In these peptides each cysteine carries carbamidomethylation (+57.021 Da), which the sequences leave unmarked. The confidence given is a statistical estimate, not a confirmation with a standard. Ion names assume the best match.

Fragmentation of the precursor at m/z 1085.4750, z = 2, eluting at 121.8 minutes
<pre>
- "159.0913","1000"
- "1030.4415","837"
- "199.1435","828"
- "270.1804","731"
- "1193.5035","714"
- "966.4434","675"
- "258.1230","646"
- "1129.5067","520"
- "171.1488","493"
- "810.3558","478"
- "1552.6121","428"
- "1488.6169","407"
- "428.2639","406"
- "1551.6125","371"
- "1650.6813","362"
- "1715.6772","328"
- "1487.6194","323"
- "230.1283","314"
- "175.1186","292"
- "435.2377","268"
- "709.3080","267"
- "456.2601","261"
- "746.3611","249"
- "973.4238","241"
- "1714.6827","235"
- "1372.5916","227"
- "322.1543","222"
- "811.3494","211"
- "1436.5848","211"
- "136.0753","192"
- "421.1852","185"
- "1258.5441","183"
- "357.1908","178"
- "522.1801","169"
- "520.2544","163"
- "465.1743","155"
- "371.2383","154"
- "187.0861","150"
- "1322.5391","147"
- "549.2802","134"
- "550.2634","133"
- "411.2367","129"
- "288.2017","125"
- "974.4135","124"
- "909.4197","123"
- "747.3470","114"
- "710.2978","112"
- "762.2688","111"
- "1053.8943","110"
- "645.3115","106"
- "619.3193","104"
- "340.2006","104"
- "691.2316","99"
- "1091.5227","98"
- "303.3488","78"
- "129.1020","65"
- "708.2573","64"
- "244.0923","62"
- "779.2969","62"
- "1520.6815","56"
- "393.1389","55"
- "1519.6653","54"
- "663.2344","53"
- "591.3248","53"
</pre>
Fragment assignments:
136.0753 immonium Y
159.0913 immonium W
171.1488 a2
175.1186 y1
199.1435 b2
230.1283 int. AW-CO
244.0923 int. NE
258.1230 int. AW
270.1804 b3
288.2017 y2
357.1908 int. VAW
371.2383 y3-CH4SO
393.1389 int. YDN
421.1852 int. AWY
428.2639 a4
435.2377 y3
456.2601 b4
465.1743 int. WYD
520.2544 int. VAWY
522.1801 int. YDNE
549.2802 y4
591.3248 a5
619.3193 b5
645.3115 y5-CH4SO
709.3080 y5
746.3611 y6-CH4SO
810.3558 y6
909.4197 y7-CH4SO
966.4434 y8-CH4SO
973.4238 y7
1030.4415 y8
1129.5067 y9-CH4SO
1193.5035 y9
1258.5441 y10-CH4SO
1322.5391 y10
1372.5916 y11-CH4SO
1436.5848 y11
1487.6194 y12-CH4SO
1488.6169 y12-CH4SO M+1
1551.6125 y12
1552.6121 y12 M+1
1650.6813 y13-CH4SO
1714.6827 y13
1715.6772 y13 M+1
Peptide: VVAWYDNEYGYTCNM(ox)LR (99%)
Theoretical neutral mass: 2168.9296 Da | Explained intensity: 87% | Cleavages seen: 15 of 16 | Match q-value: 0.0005 | Observed mass: 2168.935 Da | Residues the ladder does not order: none

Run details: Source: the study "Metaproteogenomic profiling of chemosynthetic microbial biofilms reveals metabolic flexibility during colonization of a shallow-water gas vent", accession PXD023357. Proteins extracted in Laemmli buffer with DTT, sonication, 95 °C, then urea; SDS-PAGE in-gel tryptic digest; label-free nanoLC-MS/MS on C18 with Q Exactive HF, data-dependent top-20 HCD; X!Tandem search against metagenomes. Sample details: organism: microbial mat metagenome (Epsilon- and Gammaproteobacteria); material: filamentous microbial biofilm; setting: shallow-water marine gas vent, about 3 m depth; extract: total protein, Laemmli buffer and urea, in-gel trypsin digest; method: label-free nanoLC-MS/MS, C18, Q Exactive HF, data-dependent acquisition. Peptides were produced with trypsin as the protease.